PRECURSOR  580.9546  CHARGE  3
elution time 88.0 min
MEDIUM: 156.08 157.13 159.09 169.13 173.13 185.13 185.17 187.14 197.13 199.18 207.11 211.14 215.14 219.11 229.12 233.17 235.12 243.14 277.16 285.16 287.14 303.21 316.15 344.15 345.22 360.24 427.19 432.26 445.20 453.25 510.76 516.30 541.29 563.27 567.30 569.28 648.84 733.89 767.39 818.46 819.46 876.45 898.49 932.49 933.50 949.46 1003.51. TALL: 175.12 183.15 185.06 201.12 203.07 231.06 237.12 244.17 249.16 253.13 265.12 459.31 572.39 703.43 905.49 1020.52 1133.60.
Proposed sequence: DDLTYLDSDMLVK(+57.02)R, probability 0.75
Neutral mass: 1739.842 Da
Matched peaks: 175.12: y1, 187.14: int LT-CO, 197.13: int LT-H2O, 201.12: int DL-CO, 203.07: a2, 215.14: int LT, 229.12: int DL, 231.06: b2, 237.12: int TY-CO, 249.16: int YL-CO, 265.12: int TY, 277.16: int YL, 316.15: a3, 344.15: b3, 360.24: y2, 427.19: b4-H2O, 445.20: b4, 453.25: y7++, 459.31: y3, 510.76: y8++, 567.30: y9++, 572.39: y4, 648.84: y10++, 703.43: y5, 818.46: y6, 905.49: y7, 1020.52: y8, 1133.60: y9

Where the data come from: The sample was taken from Bombyx mori. Enzyme used for proteolysis: trypsin. Instrument: Orbitrap Exploris 480; fragmentation: HCD.